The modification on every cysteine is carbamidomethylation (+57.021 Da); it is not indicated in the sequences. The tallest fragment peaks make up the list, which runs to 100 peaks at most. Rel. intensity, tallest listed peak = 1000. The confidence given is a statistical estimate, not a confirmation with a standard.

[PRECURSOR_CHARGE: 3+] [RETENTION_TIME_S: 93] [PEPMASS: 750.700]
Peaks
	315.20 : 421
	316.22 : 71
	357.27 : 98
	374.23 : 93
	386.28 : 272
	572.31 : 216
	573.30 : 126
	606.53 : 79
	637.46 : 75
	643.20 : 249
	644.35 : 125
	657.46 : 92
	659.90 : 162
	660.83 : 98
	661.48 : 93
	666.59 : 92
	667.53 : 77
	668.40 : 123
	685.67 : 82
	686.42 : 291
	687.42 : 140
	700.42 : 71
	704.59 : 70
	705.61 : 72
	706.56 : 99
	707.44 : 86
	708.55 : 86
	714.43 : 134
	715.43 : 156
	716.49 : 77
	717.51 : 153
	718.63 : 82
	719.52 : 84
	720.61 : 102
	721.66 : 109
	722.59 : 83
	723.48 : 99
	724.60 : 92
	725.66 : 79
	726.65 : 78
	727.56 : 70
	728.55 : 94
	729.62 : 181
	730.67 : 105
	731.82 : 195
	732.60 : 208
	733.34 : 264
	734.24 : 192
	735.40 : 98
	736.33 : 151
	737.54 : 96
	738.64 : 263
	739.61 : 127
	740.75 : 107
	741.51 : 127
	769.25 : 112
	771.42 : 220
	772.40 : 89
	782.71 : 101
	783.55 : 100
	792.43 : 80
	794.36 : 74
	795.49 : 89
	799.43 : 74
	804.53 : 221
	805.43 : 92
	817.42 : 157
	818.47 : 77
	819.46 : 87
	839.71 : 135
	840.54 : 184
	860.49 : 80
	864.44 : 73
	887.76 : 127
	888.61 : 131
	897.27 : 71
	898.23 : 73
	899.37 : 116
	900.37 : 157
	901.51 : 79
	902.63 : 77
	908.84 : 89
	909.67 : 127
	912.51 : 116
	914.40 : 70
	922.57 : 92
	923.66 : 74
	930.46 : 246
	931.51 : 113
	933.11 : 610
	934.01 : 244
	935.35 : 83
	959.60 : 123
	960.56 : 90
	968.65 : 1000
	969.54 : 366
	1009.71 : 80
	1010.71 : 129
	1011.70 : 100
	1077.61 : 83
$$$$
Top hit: TETGALIMIFDSAEGAADAAPAK
ID confidence: 0.99
Mods: none
Elemental formula: C97H156N24O35S
Bond coverage: 12 of 22
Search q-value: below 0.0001
Precursor neutral mass: 2249.078 Da
Marked peaks: y3 at 315.20, y4 at 386.28, y6 at 572.31, b7-H2O at 668.40, b7 at 686.42, b7+i at 687.42, y8 at 714.43, y15^2 at 717.51, y9 at 771.42, y9+i at 772.40, b8-H2O at 799.43, b16^2 at 804.53, b8 at 817.42, b8+i at 818.47, y10 at 900.37, y10+i at 901.51, b9-H2O at 912.51, b9 at 930.46, b19^2 at 933.11, b20^2 at 968.65, y21^2 at 1010.71, b10 at 1077.61

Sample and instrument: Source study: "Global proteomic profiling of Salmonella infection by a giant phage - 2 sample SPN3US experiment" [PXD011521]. Peptides were produced with trypsin as the protease. The mass spectrometer used for acquisition was LTQ Orbitrap Velos. Fragment masses are of low resolution, good to about 0.5 m/z.